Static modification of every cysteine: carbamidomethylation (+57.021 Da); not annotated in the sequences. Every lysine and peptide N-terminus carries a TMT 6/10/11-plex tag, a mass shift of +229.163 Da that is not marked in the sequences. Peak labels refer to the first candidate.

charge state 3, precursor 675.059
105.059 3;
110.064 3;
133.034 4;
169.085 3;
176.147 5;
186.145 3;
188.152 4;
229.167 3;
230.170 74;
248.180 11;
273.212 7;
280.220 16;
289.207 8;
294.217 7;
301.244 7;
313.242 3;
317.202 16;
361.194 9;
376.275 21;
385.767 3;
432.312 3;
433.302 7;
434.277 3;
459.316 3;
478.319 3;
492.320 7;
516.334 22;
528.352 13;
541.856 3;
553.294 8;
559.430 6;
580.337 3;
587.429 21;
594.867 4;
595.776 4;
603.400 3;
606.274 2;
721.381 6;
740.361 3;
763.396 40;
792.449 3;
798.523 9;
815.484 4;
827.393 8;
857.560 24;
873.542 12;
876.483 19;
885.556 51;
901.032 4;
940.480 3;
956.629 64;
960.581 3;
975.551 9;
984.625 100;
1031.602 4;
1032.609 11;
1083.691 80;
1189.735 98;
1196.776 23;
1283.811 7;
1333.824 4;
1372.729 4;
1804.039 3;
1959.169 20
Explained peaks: y1 (376.28), y3 (580.34), y4 (740.36), y5 (827.39), y6 (940.48), b1 (587.43), b1 2+ (294.22), b3 (798.52), b4 (885.56), b5 (984.63), b6 (1083.69), b7 (1196.78), b8 (1283.81), y2-CH4SO (459.32), y3-CH4SO (516.33), y5-CH4SO (763.40), y6-CH4SO (876.48), y7-CH4SO (975.55), b4-H2O 2+ (434.28), a1 (559.43), a4 (857.56), a5 (956.63), intact tag (230.17)
Possible peptides: {"KPNSVVISCGM(+15.99)K": "very strong, 99%"}
PTMs: oxidation on M11
Molecular formula: C79[13C]12H158N19[15N]3O24S2
Theoretical neutral mass: 2022.1574 Da
Matched intensity: 64%
Bonds covered: 9 of 11
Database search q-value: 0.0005
Protein: Developmentally-regulated GTP-binding protein 2 (DRG2, P55039)
Protein positions: 262-273
Organism: Homo sapiens
Measured neutral mass: 2022.155 Da

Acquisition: This sample is of Homo sapiens origin. Sample details: material: secretome (cell culture supernatant). Digestion: trypsin. What were the spectra measured on? Q Exactive.